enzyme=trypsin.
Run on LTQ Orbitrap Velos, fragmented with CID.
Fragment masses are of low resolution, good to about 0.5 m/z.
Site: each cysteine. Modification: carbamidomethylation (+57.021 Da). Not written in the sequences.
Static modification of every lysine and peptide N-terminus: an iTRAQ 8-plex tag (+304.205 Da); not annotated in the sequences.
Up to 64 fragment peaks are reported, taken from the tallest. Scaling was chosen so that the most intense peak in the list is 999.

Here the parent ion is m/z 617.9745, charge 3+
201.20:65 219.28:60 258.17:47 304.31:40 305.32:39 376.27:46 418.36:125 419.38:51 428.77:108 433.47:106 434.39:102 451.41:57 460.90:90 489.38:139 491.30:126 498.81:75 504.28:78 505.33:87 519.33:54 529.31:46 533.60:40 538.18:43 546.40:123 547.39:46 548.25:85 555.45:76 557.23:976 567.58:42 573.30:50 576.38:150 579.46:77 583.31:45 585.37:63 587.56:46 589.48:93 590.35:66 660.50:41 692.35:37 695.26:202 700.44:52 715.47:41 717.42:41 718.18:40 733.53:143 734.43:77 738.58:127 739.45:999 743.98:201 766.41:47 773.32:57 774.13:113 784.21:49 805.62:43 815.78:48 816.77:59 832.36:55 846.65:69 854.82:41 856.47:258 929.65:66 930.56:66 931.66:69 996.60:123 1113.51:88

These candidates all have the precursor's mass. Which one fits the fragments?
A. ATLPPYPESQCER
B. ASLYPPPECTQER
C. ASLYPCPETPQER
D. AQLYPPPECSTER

Choice C, ASLYPCPETPQER. Ion types: b and y; matched: 6 for A, 9 for B, 12 for C and 4 for D.

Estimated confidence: 99%
Peaks accounted for:
* 739.45 = b4
* 557.23 = y9²⁺
* 856.47 = y7
* 695.26 = y11²⁺
* 576.38 = b3
* 996.60 = b6
* 428.77 = y7²⁺
* 1113.51 = y9
* 548.25 = y9-H2O²⁺ or a3
* 498.81 = b6²⁺
* 529.31 = y4
* 376.27 = b1
* 304.31 = y2